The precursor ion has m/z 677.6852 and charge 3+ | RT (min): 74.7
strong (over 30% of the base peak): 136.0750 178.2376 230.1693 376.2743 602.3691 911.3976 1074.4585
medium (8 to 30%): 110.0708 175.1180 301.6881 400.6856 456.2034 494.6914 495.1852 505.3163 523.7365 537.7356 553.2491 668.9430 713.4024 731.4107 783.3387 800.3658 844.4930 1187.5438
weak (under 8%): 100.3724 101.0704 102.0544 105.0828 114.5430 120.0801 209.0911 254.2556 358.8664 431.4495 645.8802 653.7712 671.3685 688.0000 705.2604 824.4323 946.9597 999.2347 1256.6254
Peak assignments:
376.2743 → y1
505.3163 → y2
602.3691 → y3
301.6881 → y3^2
731.4107 → y4
844.4930 → y5
553.2491 → b5
783.3387 → b7
911.3976 → b8
456.2034 → b8^2
1074.4585 → b9
537.7356 → b9^2
1187.5438 → b10
713.4024 → y4-H2O
101.0704 → Q immonium
102.0544 → E immonium
110.0708 → H immonium
136.0750 → Y immonium
230.1693 → whole tag
Ranking:
1. TGWHATEQYIIEPEK[TMT6plex] (0.99)
Modifications: a TMT 6/10/11-plex tag on K15
Molecular formula: C90[13C]4H140N21[15N]O28
Calculated monoisotopic mass: 2030.0312 Da
Backbone bonds with an ion: 9 of 14
Protein: Dimethylglycine dehydrogenase (DMGDH, A0ABI7YBQ1)
Neutral mass: 2030.034 Da

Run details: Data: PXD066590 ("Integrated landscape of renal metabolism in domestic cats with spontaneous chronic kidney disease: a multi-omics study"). Species sampled: Felis catus. The sample: material: kidney cortex. Enzyme used for proteolysis: trypsin. Data were collected on Orbitrap Fusion Lumos.